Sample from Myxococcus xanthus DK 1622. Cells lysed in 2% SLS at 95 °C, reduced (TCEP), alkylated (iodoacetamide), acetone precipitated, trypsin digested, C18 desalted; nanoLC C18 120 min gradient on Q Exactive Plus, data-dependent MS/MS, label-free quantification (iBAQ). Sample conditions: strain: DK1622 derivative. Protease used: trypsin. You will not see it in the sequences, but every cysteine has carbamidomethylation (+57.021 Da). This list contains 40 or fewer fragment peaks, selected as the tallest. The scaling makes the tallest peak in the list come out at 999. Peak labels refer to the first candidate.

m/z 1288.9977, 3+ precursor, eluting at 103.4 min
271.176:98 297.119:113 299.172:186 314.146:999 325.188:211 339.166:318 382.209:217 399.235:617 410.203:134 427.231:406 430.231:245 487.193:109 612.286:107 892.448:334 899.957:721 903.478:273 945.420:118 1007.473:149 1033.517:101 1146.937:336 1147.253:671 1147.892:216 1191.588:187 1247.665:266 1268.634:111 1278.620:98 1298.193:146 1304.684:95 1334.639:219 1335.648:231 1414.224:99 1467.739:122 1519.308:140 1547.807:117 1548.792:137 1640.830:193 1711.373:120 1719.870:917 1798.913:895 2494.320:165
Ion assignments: 297.119 -> b4-NH3, 299.172 -> internal QGI, 314.146 -> b4, 399.235 -> a5, 410.203 -> b5-NH3, 427.231 -> b5, 892.448 -> y10, 899.957 -> y18++, 1007.473 -> y11, 1191.588 -> y13, 1247.665 -> y25++, 1298.193 -> y26++, 1304.684 -> y14, 1414.224 -> y28++, 1467.739 -> y15, 1519.308 -> y30++, 1547.807 -> y31++, 1711.373 -> y34-NH3++, 1719.870 -> y34++, 1798.913 -> y18, 2494.320 -> y25
Leading candidate: GAQGIPCSGPLTMTPLLTTGLPPHYLAIDTGTASSAAAR
Certainty: 0.90
Other possibilities: nothing close
Theoretical neutral mass: 3863.9550 Da
Error: +4.2 ppm
Matched intensity: 63%
Cleavages seen: 13 of 38
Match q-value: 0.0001
Protein: Transcriptional regulator, LuxR family (MXAN_6889, Q1CX69)
Protein's organism: Myxococcus xanthus
Neutral mass: 3863.971 Da